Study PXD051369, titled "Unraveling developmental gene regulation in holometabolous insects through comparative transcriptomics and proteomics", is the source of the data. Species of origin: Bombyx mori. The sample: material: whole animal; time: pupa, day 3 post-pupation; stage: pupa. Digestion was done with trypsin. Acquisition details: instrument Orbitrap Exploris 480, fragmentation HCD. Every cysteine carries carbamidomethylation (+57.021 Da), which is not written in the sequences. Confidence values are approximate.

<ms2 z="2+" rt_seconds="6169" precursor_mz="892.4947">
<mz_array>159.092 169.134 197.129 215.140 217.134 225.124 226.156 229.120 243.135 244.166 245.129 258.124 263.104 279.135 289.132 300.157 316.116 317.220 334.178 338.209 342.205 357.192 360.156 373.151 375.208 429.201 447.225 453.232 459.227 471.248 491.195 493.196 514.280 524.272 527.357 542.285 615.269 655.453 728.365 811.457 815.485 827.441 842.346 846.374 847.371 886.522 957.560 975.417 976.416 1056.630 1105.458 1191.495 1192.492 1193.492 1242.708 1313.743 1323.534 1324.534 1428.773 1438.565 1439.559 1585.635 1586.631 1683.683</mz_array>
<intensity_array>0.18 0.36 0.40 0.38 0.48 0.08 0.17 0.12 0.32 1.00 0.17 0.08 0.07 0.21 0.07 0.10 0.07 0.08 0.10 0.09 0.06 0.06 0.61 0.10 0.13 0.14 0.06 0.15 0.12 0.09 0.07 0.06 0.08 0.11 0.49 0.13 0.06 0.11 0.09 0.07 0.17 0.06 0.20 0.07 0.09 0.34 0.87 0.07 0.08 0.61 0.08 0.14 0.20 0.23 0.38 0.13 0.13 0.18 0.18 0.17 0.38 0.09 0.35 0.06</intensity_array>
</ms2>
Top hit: ELLDAWVAACKPLGLK
Match probability: 99%
PTMs: only the fixed ones
Chemical formula: C82H134N20O22S
Calculated monoisotopic mass: 1782.9702 Da
Error: +2.6 ppm
Cleavages seen: 11 of 15
From protein: N-acetylneuraminate lyase (A0A8R2R6R7)
Protein positions: 64-79
Protein's organism: Bombyx mori
Observed mass: 1782.975 Da
Residues whose order the peaks leave open: E1-L2, P12-L13, G14-K16
Fragment ions:
immonium W	159.092
a2	215.140
b2-H2O	225.124
internal KP	226.156
internal LD	229.120
b2	243.135
internal AW	258.124
internal CK	289.132
internal LDA	300.157
y3	317.220
b3-H2O	338.209
internal LLD	342.205
internal AWV	357.192
internal DAW	373.151
b4-H2O	453.232
b4	471.248
b5-H2O	524.272
y5	527.357
b5	542.285
y6	655.453
b6	728.365
y7	815.485
b7	827.441
y8	886.522
y9	957.560
y10	1056.630
y11	1242.708
y12	1313.743
y13	1428.773